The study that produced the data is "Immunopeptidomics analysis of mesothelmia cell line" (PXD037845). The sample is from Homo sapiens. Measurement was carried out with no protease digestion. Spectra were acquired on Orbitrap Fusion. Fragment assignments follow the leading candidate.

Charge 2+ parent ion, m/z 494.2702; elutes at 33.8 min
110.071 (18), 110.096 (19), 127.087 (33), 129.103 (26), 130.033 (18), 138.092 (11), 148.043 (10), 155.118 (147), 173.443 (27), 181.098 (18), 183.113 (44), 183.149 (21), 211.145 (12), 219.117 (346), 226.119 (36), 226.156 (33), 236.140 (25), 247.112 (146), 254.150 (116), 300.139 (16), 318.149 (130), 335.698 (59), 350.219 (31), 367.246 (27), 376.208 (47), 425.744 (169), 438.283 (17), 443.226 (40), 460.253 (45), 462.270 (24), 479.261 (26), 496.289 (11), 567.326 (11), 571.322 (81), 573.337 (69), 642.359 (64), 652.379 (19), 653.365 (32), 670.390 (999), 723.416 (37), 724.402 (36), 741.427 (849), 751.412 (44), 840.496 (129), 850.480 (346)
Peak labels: y4 at 460.253; y5 +L at 573.337; y6 +P at 670.390; y6²⁺ at 335.698; y7 +A at 741.427; y8 +V at 840.496; b2 +M[+15.9949]V at 247.112; b3 +A at 318.149; y4-NH3 at 443.226; y6-H2O at 652.379; y6-NH3 at 653.365; y7-H2O at 723.416; y7-NH3 at 724.402; b2-CH4SO at 183.113; b3-CH4SO at 254.150; b3-H2O at 300.139; a2 at 219.117; prec-CH4SO²⁺ at 462.270; PL-CO internal at 183.149; PL internal at 211.145; PLR internal at 367.246; APLR internal at 438.283; PLRE internal at 496.289
First choice: M[+15.9949]VAPLREGV (prob. 99%)
Monoisotopic mass: 986.5219 Da
Precursor mass error: +4.0 ppm
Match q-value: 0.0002
Species: Homo sapiens
Measured neutral mass: 986.526 Da
Residues the ladder does not order: R6-V9